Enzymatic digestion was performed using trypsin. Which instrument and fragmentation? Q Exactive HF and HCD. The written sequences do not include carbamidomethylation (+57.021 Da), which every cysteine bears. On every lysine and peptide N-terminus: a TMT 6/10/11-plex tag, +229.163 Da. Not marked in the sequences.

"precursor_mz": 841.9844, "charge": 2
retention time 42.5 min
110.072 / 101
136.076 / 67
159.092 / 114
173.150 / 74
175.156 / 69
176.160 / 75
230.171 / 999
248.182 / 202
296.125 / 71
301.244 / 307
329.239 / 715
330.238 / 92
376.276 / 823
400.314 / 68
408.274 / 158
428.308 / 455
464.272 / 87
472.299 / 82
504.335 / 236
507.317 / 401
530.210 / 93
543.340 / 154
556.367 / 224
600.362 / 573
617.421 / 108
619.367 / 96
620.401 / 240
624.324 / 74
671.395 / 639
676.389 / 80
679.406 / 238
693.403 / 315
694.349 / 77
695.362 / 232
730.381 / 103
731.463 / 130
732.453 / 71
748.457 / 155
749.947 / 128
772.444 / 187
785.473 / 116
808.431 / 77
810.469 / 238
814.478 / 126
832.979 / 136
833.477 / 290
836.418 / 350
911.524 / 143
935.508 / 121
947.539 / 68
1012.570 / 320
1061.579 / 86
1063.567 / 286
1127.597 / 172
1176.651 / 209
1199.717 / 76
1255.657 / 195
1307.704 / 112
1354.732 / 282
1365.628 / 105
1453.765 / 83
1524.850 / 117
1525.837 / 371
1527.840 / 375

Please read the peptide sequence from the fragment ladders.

Neutral mass 1681.954 Da (precursor m/z 841.9844, 2+).

The y ions, taken from the C-terminus, build up from water plus a proton (19.018):
y1 376.276: +357.258 = K(+229.16)
y2 507.317: +131.041 = M
y3 620.401: +113.084 = L/I
y4 748.457: +128.056 = Q
y5 911.524: +163.067 = Y
y6 1012.570: +101.046 = T
y7 1127.597: +115.027 = D
y8 1255.657: +128.060 = Q
y9 1354.732: +99.075 = V
Last y -> MH+ (whole peptide): 328.23 = V with the terminal +229.16

b ladder, read from the N-terminal end, beginning with a proton (1.007):
b1 329.239: +328.232 = V with the terminal +229.16
b2 428.308: +99.069 = V
b3 556.367: +128.059 = Q
b4 671.395: +115.028 = D
b5 772.444: +101.049 = T
b6 935.508: +163.064 = Y
b7 1063.567: +128.059 = Q
b8 1176.651: +113.084 = L/I
Whole peptide (MH+, less water) minus the last b ion: 488.30 = a gap consistent with K(+229.16) + M

The matching peptide is VVQDTYQIMK; 1681.948 Da is its calculated mass. The mass differences alone cannot distinguish L from I.

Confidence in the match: near certain, 99%
Peaks accounted for: 136.076 = imm Y, 230.171 = whole tag, 301.244 = a1, 329.239 = b1, 376.276 = y1, 400.314 = a2, 428.308 = b2, 507.317 = y2, 556.367 = b3, 620.401 = y3, 671.395 = b4, 748.457 = y4, 772.444 = b5, 832.979 = prec-H2O++, 833.477 = prec-NH3++, 911.524 = y5, 935.508 = b6, 1012.570 = y6, 1063.567 = b7, 1127.597 = y7, 1176.651 = b8, 1255.657 = y8, 1354.732 = y9